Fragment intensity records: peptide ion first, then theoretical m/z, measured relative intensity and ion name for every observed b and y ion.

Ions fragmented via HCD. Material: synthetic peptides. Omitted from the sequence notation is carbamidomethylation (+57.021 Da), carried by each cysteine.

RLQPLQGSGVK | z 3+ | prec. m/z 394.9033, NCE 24
picco 147.113: 9 (y1)
picco 199.629: 5 (b3 2+)
picco 248.156: 11 (b4 2+)
picco 270.192: 8 (b2)
picco 304.698: 4 (b5 2+)
picco 393.229: 10 (y8 2+)
picco 398.251: 100 (b3)
picco 447.256: 24 (y5)
picco 469.264: 10 (b9 2+)
picco 495.304: 2 (b4)
picco 575.315: 47 (y6)
picco 608.388: 13 (b5)
picco 688.399: 4 (y7)
picco 785.452: 5 (y8)

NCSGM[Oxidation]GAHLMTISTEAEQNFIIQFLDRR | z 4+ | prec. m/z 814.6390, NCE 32
picco 166.114: 10 (y2 2+)
picco 175.119: 22 (y1)
picco 275.081: 53 (b2)
picco 331.220: 40 (y2)
picco 362.113: 5 (b3)
picco 416.147: 9 (b8 2+)
picco 472.689: 7 (b9 2+)
picco 474.275: 4 (y7 2+)
picco 530.817: 4 (y8 2+)
picco 588.733: 5 (b11 2+)
picco 604.351: 5 (y9 2+)
picco 661.372: 9 (y10 2+)
picco 725.402: 28 (y11 2+)
picco 789.923: 21 (y12 2+)
picco 809.090: 5 (y20 3+)
picco 825.442: 61 (y13 2+)
picco 834.458: 6 (y6)
picco 854.776: 9 (y21 3+)
picco 878.455: 7 (y22 3+)
picco 889.963: 30 (y14 2+)
picco 897.462: 10 (y23 3+)
picco 940.487: 36 (y15 2+)
picco 965.481: 20 (y25 3+)
picco 984.003: 100 (y16 2+)
picco 994.492: 39 (y26 3+)
picco 1040.545: 23 (y17 2+)
picco 1091.069: 31 (y18 2+)
picco 1156.589: 37 (y19 2+)
picco 1213.131: 20 (y20 2+)
picco 1281.660: 13 (y21 2+)

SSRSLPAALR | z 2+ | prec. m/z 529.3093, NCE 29
picco 175.071: 25 (b2)
picco 175.119: 100 (y1)
picco 266.148: 2 (b5 2+)
picco 288.203: 3 (y2)
picco 331.172: 26 (b3)
picco 350.193: 2 (b7 2+)
picco 359.240: 2 (y3)
picco 385.711: 14 (b8 2+)
picco 418.204: 7 (b4)
picco 430.277: 2 (y4)
picco 442.277: 12 (y8 2+)
picco 485.793: 3 (y9 2+)
picco 527.330: 95 (y5)
picco 531.289: 17 (b5)
picco 640.414: 18 (y6)
picco 699.378: 18 (b7)
picco 727.446: 52 (y7)
picco 770.416: 61 (b8)
picco 883.500: 58 (b9)

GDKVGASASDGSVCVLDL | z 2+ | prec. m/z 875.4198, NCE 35
picco 132.102: 29 (y1)
picco 173.056: 5 (b2)
picco 247.129: 100 (y2)
picco 301.151: 25 (b3)
picco 360.213: 14 (y3)
picco 400.219: 73 (b4)
picco 457.241: 23 (b5)
picco 516.733: 7 (b12 2+)
picco 528.278: 58 (b6)
picco 646.283: 5 (b14 2+)
picco 686.347: 23 (b8)
picco 773.379: 20 (b9)
picco 888.406: 44 (b10)
picco 945.427: 17 (b11)
picco 1032.459: 48 (b12)
picco 1131.528: 44 (b13)
picco 1291.558: 19 (b14)
picco 1390.627: 10 (b15)

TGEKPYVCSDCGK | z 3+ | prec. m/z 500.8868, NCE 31
picco 147.113: 23 (y1)
picco 159.076: 27 (b2)
picco 204.134: 26 (y2)
picco 288.119: 6 (b3)
picco 363.631: 21 (y6 2+)
picco 364.165: 65 (y3)
picco 388.203: 5 (b7 2+)
picco 416.214: 4 (b4)
picco 479.192: 19 (y4)
picco 513.267: 12 (b5)
picco 543.223: 21 (y9 2+)
picco 566.224: 69 (y5)
picco 607.271: 19 (y10 2+)
picco 676.330: 46 (b6)
picco 700.303: 32 (y12 2+)
picco 726.255: 100 (y6)
picco 775.398: 22 (b7)
picco 825.323: 21 (y7)
picco 988.386: 6 (y8)
picco 1085.439: 27 (y9)

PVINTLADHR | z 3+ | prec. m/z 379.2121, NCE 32
picco 156.593: 4 (y2 2+)
picco 175.119: 21 (y1)
picco 197.128: 19 (b2)
picco 214.106: 2 (y3 2+)
picco 249.625: 5 (y4 2+)
picco 310.213: 11 (b3)
picco 312.178: 100 (y2)
picco 356.690: 2 (y6 2+)
picco 413.712: 2 (y7 2+)
picco 424.255: 16 (b4)
picco 427.205: 13 (y3)
picco 470.254: 1 (y8 2+)
picco 498.242: 42 (y4)
picco 525.303: 14 (b5)
picco 611.326: 9 (y5)
picco 712.374: 5 (y6)
picco 826.417: 8 (y7)

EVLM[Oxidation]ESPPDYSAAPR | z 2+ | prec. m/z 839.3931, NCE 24
picco 175.119: 1 (y1)
picco 229.118: 7 (b2)
picco 272.172: 16 (y2)
picco 342.202: 6 (b3)
picco 343.209: 7 (y3)
picco 414.246: 3 (y4)
picco 438.714: 1 (y8 2+)
picco 487.241: 14 (y9 2+)
picco 489.238: 9 (b4)
picco 501.278: 7 (y5)
picco 530.757: 1 (y10 2+)
picco 618.280: 9 (b5)
picco 664.341: 6 (y6)
picco 668.796: 10 (y12 2+)
picco 705.312: 16 (b6)
picco 725.338: 18 (y13 2+)
picco 774.872: 1 (y14 2+)
picco 779.368: 1 (y7)
picco 802.365: 1 (b7)
picco 876.421: 10 (y8)
picco 899.418: 1 (b8)
picco 973.474: 100 (y9)
picco 1014.445: 1 (b9)
picco 1060.506: 32 (y10)
picco 1177.508: 1 (b10)
picco 1189.548: 19 (y11)
picco 1264.540: 1 (b11)
picco 1335.577: 1 (b12)
picco 1336.584: 7 (y12)
picco 1406.614: 2 (b13)
picco 1449.668: 1 (y13)

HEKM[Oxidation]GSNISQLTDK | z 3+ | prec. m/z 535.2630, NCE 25
picco 147.113: 16 (y1)
picco 262.140: 12 (y2)
picco 267.109: 9 (b2)
picco 300.134: 2 (b5 2+)
picco 343.650: 7 (b6 2+)
picco 346.185: 3 (y6 2+)
picco 363.187: 15 (y3)
picco 395.204: 1 (b3)
picco 400.671: 25 (b7 2+)
picco 457.213: 29 (b8 2+)
picco 476.271: 9 (y4)
picco 500.729: 5 (b9 2+)
picco 542.239: 2 (b4)
picco 564.759: 9 (b10 2+)
picco 599.261: 2 (b5)
picco 604.330: 13 (y5)
picco 605.293: 2 (y11 2+)
picco 621.301: 7 (b11 2+)
picco 669.340: 15 (y12 2+)
picco 671.825: 6 (b12 2+)
picco 686.293: 4 (b6)
picco 691.362: 100 (y6)
picco 729.338: 20 (b13 2+)
picco 733.861: 19 (y13 2+)
picco 800.336: 4 (b7)
picco 804.446: 17 (y7)
picco 913.420: 3 (b8)
picco 918.489: 12 (y8)
picco 1062.543: 2 (y10)

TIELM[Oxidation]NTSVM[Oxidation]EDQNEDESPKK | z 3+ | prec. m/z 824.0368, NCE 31
picco 147.113: 8 (y1)
picco 215.139: 100 (b2)
picco 275.208: 7 (y2)
picco 344.182: 41 (b3)
picco 372.261: 38 (y3)
picco 457.266: 7 (b4)
picco 459.293: 28 (y4)
picco 473.727: 2 (y8 2+)
picco 537.757: 3 (y9 2+)
picco 588.335: 17 (y5)
picco 595.270: 3 (y10 2+)
picco 604.301: 2 (b5)
picco 703.362: 20 (y6)
picco 718.344: 3 (b6)
picco 733.309: 16 (y12 2+)
picco 782.843: 7 (y13 2+)
picco 819.392: 2 (b7)
picco 826.359: 15 (y14 2+)
picco 832.405: 13 (y7)
picco 876.883: 11 (y15 2+)
picco 933.905: 14 (y16 2+)
picco 946.448: 26 (y8)
picco 1005.492: 3 (b9)
picco 1007.422: 15 (y17 2+)
picco 1063.964: 11 (y18 2+)
picco 1074.506: 15 (y9)
picco 1128.486: 14 (y19 2+)
picco 1189.533: 21 (y10)
picco 1318.576: 21 (y11)
picco 1465.611: 18 (y12)
picco 1564.680: 4 (y13)
picco 1651.712: 10 (y14)
picco 1752.759: 3 (y15)

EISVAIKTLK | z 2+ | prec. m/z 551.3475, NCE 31
picco 147.113: 22 (y1)
picco 243.134: 23 (b2)
picco 260.197: 5 (y2)
picco 330.166: 8 (b3)
picco 337.234: 7 (y6 2+)
picco 361.245: 17 (y3)
picco 371.229: 11 (b7 2+)
picco 386.768: 7 (y7 2+)
picco 429.234: 1 (b4)
picco 430.284: 25 (y8 2+)
picco 486.826: 4 (y9 2+)
picco 489.340: 25 (y4)
picco 500.271: 3 (b5)
picco 602.424: 29 (y5)
picco 673.461: 87 (y6)
picco 772.529: 22 (y7)
picco 859.561: 100 (y8)
picco 955.582: 1 (b9)

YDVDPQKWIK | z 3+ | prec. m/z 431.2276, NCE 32
picco 147.113: 80 (y1)
picco 260.197: 18 (y2)
picco 279.098: 25 (b2)
picco 400.245: 100 (y6 2+)
picco 446.276: 21 (y3)
picco 457.758: 26 (y7 2+)
picco 493.193: 5 (b4)
picco 507.293: 7 (y8 2+)
picco 564.806: 26 (y9 2+)
picco 574.371: 19 (y4)
picco 702.430: 9 (y5)
picco 799.482: 44 (y6)
picco 914.509: 16 (y7)

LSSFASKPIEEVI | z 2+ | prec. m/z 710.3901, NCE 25
picco 132.102: 18 (y1)
picco 201.123: 23 (b2)
picco 231.170: 38 (y2)
picco 288.155: 4 (b3)
picco 360.213: 3 (y3)
picco 435.224: 5 (b4)
picco 489.255: 3 (y4)
picco 506.261: 12 (b5)
picco 530.787: 14 (b10 2+)
picco 593.293: 9 (b6)
picco 595.309: 90 (b11 2+)
picco 644.843: 26 (b12 2+)
picco 699.392: 13 (y6)
picco 721.388: 14 (b7)
picco 818.441: 2 (b8)
picco 827.487: 6 (y7)
picco 914.519: 23 (y8)
picco 931.525: 13 (b9)
picco 985.556: 22 (y9)
picco 1060.567: 19 (b10)
picco 1132.625: 10 (y10)
picco 1189.610: 100 (b11)
picco 1219.657: 12 (y11)
picco 1288.678: 15 (b12)
picco 1306.689: 5 (y12)

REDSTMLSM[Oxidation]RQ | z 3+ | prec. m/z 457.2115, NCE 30
picco 147.076: 44 (y1)
picco 269.126: 8 (y4 2+)
picco 286.151: 2 (b2)
picco 303.178: 7 (y2)
picco 325.668: 8 (y5 2+)
picco 401.178: 14 (b3)
picco 450.213: 15 (y3)
picco 488.210: 16 (b4)
picco 537.245: 100 (y4)
picco 589.258: 84 (b5)
picco 650.329: 47 (y5)
picco 720.298: 78 (b6)
picco 781.370: 8 (y6)
picco 833.382: 5 (b7)